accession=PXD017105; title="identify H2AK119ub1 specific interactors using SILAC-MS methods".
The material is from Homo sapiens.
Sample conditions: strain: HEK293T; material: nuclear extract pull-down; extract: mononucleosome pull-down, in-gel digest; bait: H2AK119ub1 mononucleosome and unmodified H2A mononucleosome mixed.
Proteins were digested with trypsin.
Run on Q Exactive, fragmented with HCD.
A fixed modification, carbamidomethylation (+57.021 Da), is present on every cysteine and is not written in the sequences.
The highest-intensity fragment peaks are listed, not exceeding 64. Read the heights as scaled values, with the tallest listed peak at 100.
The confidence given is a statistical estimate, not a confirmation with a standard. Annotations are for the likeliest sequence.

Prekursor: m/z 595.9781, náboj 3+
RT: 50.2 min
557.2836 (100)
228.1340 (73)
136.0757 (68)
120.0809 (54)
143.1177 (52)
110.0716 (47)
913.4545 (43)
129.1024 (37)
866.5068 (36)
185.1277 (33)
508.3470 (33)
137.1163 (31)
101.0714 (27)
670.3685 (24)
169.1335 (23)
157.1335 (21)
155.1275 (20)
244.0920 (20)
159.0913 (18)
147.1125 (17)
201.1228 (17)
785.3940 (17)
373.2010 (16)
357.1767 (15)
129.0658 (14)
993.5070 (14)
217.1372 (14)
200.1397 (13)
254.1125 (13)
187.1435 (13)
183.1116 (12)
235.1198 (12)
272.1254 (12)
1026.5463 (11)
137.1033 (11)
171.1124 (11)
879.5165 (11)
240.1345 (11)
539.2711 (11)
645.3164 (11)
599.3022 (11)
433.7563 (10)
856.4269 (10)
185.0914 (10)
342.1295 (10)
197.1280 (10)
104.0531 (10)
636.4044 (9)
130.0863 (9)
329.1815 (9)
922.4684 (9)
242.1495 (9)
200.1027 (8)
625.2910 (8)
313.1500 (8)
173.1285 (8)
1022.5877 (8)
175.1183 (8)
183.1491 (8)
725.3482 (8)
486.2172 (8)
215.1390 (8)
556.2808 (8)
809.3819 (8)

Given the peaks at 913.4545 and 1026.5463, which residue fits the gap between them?
The interval measures 113.0918 and matches leucine or isoleucine (L/I), residue mass 113.0841.

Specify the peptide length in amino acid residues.
It contains 18 residues.

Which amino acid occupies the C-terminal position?
That is lysine (K).

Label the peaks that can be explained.
104.0531 is imm M | 137.1163 is y1-H2O | 155.1275 is y1 | 157.1335 is a2 | 185.1277 is b2 | 242.1495 is LGA internal | 244.0920 is GAD internal | 254.1125 is PSS-H2O internal | 272.1254 is PSS internal | 357.1767 is LGAD internal | 373.2010 is b4 | 539.2711 is y5-H2O | 556.2808 is b6-H2O | 557.2836 is y5 | 670.3685 is y6 | 785.3940 is y7 | 856.4269 is y8 | 913.4545 is y9 | 1026.5463 is y10

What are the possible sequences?
LASTNSSVLGADLPSSMK[Label:13C(6)15N(2)]
Posterior probability: 0.99

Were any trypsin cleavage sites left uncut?
None present.